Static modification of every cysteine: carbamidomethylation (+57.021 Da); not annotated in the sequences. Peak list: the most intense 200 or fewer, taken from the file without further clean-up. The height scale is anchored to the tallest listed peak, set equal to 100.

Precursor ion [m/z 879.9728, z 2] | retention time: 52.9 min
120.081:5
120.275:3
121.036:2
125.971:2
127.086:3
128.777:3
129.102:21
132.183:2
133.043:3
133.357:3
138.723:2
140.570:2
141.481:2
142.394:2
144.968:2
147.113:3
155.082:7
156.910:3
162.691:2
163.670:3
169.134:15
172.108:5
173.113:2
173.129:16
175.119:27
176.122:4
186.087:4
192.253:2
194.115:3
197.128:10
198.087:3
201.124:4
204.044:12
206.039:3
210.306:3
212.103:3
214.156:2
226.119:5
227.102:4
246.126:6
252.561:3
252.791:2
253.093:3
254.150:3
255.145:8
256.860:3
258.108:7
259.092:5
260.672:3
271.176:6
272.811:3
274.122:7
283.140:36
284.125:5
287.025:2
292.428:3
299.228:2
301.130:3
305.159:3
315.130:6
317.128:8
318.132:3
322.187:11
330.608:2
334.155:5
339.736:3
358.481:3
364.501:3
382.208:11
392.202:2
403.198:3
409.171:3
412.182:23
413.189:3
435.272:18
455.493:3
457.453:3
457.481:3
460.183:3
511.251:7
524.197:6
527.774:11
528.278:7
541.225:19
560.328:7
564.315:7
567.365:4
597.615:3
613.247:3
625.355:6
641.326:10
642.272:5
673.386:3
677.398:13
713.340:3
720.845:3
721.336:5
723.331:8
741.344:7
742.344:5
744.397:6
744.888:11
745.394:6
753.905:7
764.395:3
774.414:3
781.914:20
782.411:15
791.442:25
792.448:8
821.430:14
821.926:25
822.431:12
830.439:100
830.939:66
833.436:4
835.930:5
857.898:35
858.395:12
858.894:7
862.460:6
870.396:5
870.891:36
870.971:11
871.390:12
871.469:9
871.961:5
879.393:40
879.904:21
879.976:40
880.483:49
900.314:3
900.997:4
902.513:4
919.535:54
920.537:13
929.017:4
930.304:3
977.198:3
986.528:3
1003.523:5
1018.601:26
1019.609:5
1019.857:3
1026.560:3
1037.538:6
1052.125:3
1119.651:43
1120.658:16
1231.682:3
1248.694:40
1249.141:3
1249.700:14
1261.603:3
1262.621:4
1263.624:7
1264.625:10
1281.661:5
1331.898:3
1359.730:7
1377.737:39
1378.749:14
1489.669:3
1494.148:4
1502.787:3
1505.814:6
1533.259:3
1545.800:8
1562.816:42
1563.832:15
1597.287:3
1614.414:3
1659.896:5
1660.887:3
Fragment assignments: 175.119 [y1], 322.187 [y2], 435.272 [y3], 564.315 [y4], 677.398 [y5], 791.442 [y6], 919.535 [y7], 1018.601 [y8], 1119.651 [y9], 560.328 [y9++], 1248.694 [y10], 1377.737 [y11], 1562.816 [y13], 781.914 [y13++], 830.439 [y14++], 197.128 [b2], 254.150 [b3], 382.208 [b4], 511.251 [b5], 741.344 [b7], 305.159 [y2-NH3], 774.414 [y6-NH3], 902.513 [y7-NH3], 1359.730 [y11-H2O], 744.397 [y12-H2O++], 744.888 [y12-NH3++], 1545.800 [y13-NH3], 821.430 [y14-H2O++], 821.926 [y14-NH3++], 723.331 [b7-H2O], 169.134 [a2], 870.971 [parent-H2O++], 879.976 [parent++], 127.086 [internal-PG-CO], 155.082 [internal-PG], 173.129 [internal-TV-CO], 186.087 [internal-GQ], 201.124 [internal-TV], 258.108 [internal-QE], 259.092 [internal-EE], 283.140 [internal-PGQ], 315.130 [internal-GQE], 412.182 [internal-PGQE], 541.225 [internal-PGQEE], 642.272 [internal-PGQEET], 120.081 [Imm-F], 176.122 [y1 isotope], 413.189 [internal-PGQE isotope], 742.344 [b7 isotope], 745.394 [y12-NH3++ isotope], 782.411 [y13++ isotope], 792.448 [y6 isotope], 822.431 [y14-NH3++ isotope], 830.939 [y14++ isotope], 871.469 [parent-H2O++ isotope], 880.483 [parent++ isotope], 920.537 [y7 isotope], 1019.609 [y8 isotope], 1120.658 [y9 isotope], 1249.700 [y10 isotope], 1378.749 [y11 isotope], 1563.832 [y13 isotope]
Possible sequences: {"VPGQEETVKNLEIFR": "99%"}
Modifications: none
Elemental formula: C78H127N21O25
Calculated mass: 1757.9312 Da
Mass error: -0.1 ppm
Explained intensity: 64%
Backbone bonds with an ion: 14 of 14
From protein: Ubiquitin carboxyl-terminal hydrolase 9X (USP9X, Q93008)
Species: Homo sapiens
Precursor neutral mass: 1757.931 Da

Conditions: Organism of origin: Homo sapiens. Sample details: clinical group: histologically normal; time: fetal; material: ovary; extract: basic reversed-phase peptide fractionation; method: basic reversed-phase fractionation, LTQ Orbitrap Elite; fraction: 23. Enzymatic digestion was performed using trypsin. Fragmentation technique: HCD.